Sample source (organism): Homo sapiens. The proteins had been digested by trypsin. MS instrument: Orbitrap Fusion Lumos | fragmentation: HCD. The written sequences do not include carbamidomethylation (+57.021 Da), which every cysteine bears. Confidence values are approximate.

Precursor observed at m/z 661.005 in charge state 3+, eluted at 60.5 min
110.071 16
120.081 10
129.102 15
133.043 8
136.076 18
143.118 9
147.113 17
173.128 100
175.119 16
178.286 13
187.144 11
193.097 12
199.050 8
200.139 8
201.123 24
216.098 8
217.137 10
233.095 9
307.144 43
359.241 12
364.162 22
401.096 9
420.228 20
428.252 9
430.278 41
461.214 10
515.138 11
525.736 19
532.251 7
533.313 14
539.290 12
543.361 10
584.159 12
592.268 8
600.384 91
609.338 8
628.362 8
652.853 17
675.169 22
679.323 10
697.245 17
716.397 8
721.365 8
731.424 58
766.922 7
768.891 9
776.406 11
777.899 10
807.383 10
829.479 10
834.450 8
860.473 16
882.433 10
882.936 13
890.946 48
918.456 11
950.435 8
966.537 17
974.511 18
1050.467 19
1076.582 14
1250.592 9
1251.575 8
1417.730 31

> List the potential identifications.
SLPEHPAFQNEMGIAALR (very strong)

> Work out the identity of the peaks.
175.119 y1, 359.241 y3, 430.278 y4, 543.361 y5, 600.384 y6, 731.424 y7, 860.473 y8, 974.511 y9, 1417.730 y13, 777.899 y14²⁺, 890.946 y16²⁺, 201.123 b2, 1250.592 b11, 768.891 y14-H2O²⁺, 882.433 y16-NH3²⁺, 173.128 a2, 364.162 internal PEH, 461.214 internal PEHP, 532.251 internal PEHPA, 679.323 internal PEHPAF, 110.071 imm. H, 120.081 imm. F, 882.936 y16-NH3²⁺ 13C